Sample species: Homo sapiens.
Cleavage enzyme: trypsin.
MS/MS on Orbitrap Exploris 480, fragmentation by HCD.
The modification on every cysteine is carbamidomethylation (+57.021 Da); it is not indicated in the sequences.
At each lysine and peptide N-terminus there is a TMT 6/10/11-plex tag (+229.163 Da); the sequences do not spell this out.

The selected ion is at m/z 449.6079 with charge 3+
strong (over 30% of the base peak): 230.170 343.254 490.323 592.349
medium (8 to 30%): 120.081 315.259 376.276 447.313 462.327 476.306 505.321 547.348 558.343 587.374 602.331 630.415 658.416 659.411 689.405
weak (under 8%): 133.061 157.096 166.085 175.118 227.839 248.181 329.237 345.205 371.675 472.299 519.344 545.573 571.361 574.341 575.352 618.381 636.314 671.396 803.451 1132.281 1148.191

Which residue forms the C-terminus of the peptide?
Lysine, i.e. K.

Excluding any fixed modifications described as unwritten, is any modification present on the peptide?
None.

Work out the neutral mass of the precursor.
First m/z − 1.00728, then × 3: 1345.802 Da.

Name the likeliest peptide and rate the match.
#1 LFPAPSEK (very high)

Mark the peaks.
y1+ 376.276 | y2+ 505.321 | y3+ 592.349 | y4+ 689.405 | y4++ 345.205 | b1+ 343.254 | b2+ 490.323 | b3+ 587.374 | b4+ 658.416 | y3-H2O+ 574.341 | y4-H2O+ 671.396 | a1+ 315.259 | a2+ 462.327 | a4+ 630.415 | imm F 120.081 | whole tag 230.170

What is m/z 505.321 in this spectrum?
Assignment for m/z 505.321: y2+, i.e. the last 2 residues (EK), charge 1+.

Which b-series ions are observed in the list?
b1, b2, b3 and b4.